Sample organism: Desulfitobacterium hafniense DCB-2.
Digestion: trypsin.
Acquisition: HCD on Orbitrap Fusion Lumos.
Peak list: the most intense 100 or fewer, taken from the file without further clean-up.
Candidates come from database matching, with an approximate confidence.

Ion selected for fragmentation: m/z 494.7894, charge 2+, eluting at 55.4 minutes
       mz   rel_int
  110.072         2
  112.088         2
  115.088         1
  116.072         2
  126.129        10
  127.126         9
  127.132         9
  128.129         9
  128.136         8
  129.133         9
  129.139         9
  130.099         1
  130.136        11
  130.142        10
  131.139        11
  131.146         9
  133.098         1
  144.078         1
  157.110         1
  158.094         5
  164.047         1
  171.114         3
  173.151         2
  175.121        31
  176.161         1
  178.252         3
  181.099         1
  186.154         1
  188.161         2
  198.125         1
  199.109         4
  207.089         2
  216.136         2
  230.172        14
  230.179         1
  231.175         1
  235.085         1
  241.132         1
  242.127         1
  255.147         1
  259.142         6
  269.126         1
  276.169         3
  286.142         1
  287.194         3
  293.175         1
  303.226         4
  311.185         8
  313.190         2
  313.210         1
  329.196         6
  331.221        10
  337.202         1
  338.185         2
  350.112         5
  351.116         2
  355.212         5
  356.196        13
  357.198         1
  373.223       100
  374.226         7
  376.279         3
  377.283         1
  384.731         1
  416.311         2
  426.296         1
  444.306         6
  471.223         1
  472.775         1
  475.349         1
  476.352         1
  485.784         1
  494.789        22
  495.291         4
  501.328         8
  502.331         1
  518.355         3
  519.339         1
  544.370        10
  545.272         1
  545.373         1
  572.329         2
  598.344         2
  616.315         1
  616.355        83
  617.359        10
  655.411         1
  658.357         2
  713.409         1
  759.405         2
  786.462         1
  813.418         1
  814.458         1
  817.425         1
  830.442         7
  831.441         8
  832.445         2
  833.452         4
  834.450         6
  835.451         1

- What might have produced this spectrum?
  [+229.1629]-TLGDPTR (99%)

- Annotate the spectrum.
  Imm-R-NH3: 112.088
reporter ion: 126.129
reporter ion: 127.126
reporter ion: 127.132
reporter ion: 128.129
reporter ion: 128.136
reporter ion: 129.133
reporter ion: 129.139
reporter ion: 130.136
reporter ion: 130.142
reporter ion: 131.139
reporter ion: 131.146
y1-H2O: 157.110
y1-NH3: 158.094
internal LG: 171.114
y1: 175.121
internal PT-H2O: 181.099
internal PT: 199.109
whole tag: 230.172
whole tag iso1: 231.175
y2-NH3: 259.142
y2: 276.169
internal LGD: 286.142
a1: 303.226
b1: 331.221
y3-H2O: 355.212
y3-NH3: 356.196
y3-NH3 iso1: 357.198
y3: 373.223
y3 iso1: 374.226
a2: 416.311
b2-H2O: 426.296
b2: 444.306
y4-NH3: 471.223
precursor-H2O++: 485.784
precursor++: 494.789
precursor++ iso1: 495.291
b3: 501.328
b3 iso1: 502.331
y5: 545.272
b4-H2O: 598.344
b4: 616.355
b4 iso1: 617.359
y6: 658.357
b5: 713.409
a6: 786.462
b6: 814.458

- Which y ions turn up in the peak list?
  y1, y2, y3, y5 and y6.